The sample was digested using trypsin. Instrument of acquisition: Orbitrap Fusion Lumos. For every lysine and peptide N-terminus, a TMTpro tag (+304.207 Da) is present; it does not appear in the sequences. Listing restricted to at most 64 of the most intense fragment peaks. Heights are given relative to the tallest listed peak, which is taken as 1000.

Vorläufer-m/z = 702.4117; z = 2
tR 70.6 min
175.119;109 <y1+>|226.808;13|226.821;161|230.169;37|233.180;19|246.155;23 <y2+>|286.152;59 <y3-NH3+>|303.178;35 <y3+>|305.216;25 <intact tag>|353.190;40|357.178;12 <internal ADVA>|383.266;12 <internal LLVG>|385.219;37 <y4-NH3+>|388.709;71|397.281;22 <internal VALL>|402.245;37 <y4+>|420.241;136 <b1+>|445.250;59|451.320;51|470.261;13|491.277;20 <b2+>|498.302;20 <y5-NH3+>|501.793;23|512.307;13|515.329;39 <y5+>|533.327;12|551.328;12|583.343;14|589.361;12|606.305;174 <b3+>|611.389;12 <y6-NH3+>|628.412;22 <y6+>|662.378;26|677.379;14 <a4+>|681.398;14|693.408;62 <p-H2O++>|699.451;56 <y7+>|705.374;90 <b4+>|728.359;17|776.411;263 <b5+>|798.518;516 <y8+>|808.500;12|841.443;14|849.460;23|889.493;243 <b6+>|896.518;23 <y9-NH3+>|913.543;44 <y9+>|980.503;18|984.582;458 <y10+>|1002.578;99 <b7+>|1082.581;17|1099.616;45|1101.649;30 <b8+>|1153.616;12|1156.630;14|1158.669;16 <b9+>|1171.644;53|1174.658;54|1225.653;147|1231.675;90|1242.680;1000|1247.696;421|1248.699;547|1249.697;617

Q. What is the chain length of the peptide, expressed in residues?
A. 11 residues long.

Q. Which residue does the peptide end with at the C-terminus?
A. That is arginine (R).

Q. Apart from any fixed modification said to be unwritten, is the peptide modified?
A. No modifications to list.

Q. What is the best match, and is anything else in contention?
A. DADVALLVGAR [0.99]

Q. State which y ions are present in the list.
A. y1, y2, y3, y4, y5, y6, y7, y8, y9 and y10.

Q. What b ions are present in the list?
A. b1, b2, b3, b4, b5, b6, b7, b8 and b9.